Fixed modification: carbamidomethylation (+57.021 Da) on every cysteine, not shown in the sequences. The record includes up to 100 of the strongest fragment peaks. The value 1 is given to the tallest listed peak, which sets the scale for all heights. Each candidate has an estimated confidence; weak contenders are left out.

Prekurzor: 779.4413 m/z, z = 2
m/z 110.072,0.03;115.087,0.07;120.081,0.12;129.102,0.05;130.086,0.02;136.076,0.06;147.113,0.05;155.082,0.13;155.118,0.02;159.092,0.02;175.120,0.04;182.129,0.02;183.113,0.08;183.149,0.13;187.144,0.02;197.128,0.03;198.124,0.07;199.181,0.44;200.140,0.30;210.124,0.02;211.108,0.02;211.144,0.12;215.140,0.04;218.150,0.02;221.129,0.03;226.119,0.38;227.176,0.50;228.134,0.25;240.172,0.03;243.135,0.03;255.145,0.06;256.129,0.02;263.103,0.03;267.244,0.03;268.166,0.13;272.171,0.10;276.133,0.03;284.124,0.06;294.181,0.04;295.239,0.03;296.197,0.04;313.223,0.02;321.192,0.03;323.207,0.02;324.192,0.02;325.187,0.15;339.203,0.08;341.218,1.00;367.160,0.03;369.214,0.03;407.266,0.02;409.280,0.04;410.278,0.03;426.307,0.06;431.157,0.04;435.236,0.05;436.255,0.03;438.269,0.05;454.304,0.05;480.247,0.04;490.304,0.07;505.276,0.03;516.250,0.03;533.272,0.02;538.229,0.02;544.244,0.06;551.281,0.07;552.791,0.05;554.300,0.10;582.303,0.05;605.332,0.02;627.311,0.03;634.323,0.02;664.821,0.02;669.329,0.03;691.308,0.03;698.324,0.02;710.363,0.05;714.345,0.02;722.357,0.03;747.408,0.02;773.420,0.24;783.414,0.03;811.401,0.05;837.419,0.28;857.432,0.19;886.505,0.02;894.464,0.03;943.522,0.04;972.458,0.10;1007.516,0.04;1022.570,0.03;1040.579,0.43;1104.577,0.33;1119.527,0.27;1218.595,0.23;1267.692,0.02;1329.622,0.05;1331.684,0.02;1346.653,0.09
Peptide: IINLPGLPADM(+15.99)LFK (0.99)
Theoretical neutral mass: 1556.8636 Da
Precursor error: +2.8 ppm
Intensity explained: 54%
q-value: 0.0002
Source protein: Carboxypeptidase (CELE_Y16B4A.2, K8ESM2)
Location: 1606-1619
Taxon: Caenorhabditis elegans
Measured neutral mass: 1556.868 Da
Order taken from the database: G6-L7, P8-A9
Annotated peaks: y1 +K = 147.11 | y2 +F = 294.18 | y3 +L = 407.27 | y4 +M(+15.99) = 554.30 | y5 +D = 669.33 | y7 +PA = 837.42 | y9 +GL = 1007.52 | y10 +P = 1104.58 | y10++ = 552.79 | b2 +II = 227.18 | b3 +N = 341.22 | b4 +L = 454.30 | y1-H2O = 129.10 | y1-NH3 = 130.09 | y4-CH4SO = 490.30 | y5-CH4SO = 605.33 | y6-H2O = 722.36 | y7-CH4SO = 773.42 | y8-CH4SO = 886.51 | y9-CH4SO = 943.52 | y10-CH4SO = 1040.58 | b3-H2O = 323.21 | b3-NH3 = 324.19 | a2 = 199.18 | a3 = 313.22 | a4 = 426.31 | internal-LPG = 268.17 | internal-PAD = 284.12 | internal-NLP = 325.19 | internal-GLPA = 339.20 | internal-PADM(+15.99) = 431.16 | internal-PGLPA = 436.26 | internal-INLP = 438.27 | internal-PADM(+15.99)L = 544.24 | internal-PGLPAD = 551.28 | internal-PADM(+15.99)LF = 691.31 | imm F = 120.08

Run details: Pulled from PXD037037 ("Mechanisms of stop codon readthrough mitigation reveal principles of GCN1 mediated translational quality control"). Organisms in this study: Caenorhabditis elegans and Homo sapiens. The proteins underwent trypsin digestion. MS2 spectra: HCD, acquired on Q Exactive HF.